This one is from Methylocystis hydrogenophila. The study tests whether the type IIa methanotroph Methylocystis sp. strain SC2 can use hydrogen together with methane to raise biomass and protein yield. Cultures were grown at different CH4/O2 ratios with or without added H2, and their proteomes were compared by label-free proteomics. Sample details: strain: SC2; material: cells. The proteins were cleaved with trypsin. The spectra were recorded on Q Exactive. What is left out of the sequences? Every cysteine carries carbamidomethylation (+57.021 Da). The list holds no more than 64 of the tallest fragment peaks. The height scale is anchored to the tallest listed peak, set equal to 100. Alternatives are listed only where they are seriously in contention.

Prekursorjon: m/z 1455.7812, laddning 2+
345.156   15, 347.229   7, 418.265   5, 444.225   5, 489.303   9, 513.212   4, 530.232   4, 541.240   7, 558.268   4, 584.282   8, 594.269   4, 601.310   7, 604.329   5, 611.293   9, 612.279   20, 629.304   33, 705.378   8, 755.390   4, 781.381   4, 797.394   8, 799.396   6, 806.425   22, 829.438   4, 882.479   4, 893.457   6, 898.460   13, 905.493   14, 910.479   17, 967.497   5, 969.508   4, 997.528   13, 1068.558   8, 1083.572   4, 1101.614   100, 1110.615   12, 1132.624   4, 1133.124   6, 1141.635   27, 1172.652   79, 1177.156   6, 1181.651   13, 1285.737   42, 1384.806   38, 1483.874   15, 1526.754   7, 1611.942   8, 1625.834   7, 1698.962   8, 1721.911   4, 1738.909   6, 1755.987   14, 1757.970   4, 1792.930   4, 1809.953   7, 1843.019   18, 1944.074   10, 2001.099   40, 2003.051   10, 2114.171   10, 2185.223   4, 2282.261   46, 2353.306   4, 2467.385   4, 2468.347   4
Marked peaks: {"347.229": "y3", "418.265": "y4", "489.303": "y5", "604.329": "y6", "705.378": "y7", "806.425": "y8", "905.493": "y9", "1101.614": "y11", "1172.652": "y12", "1384.806": "y14", "1483.874": "y15", "1611.942": "y16", "1698.962": "y17", "1755.987": "y18", "1843.019": "y19", "1944.074": "y20", "2001.099": "y21", "2114.171": "y22", "2185.223": "y23", "2282.261": "y24", "1141.635": "y24^2", "2353.306": "y25", "1177.156": "y25^2", "345.156": "b3", "444.225": "b4", "558.268": "b5", "629.304": "b6", "797.394": "b8", "910.479": "b9", "967.497": "b10", "1068.558": "b11", "1526.754": "b16", "1738.909": "b18", "1809.953": "b19", "1132.624": "y24-H2O^2", "1133.124": "y24-NH3^2", "541.240": "b5-NH3", "611.293": "b6-H2O", "612.279": "b6-NH3", "893.457": "b9-NH3", "1792.930": "b19-NH3", "601.310": "a6", "882.479": "a9"}
Plausible peptides:
  TGWVNAPALGTSGSQVIVAPVVTTDAASLK [0.65]
  TGWVNAPALGTSGSQVVIAPVVTTDAASLK [0.35]
These differ by one swap of neighbours.
Observed mass: 2909.548 Da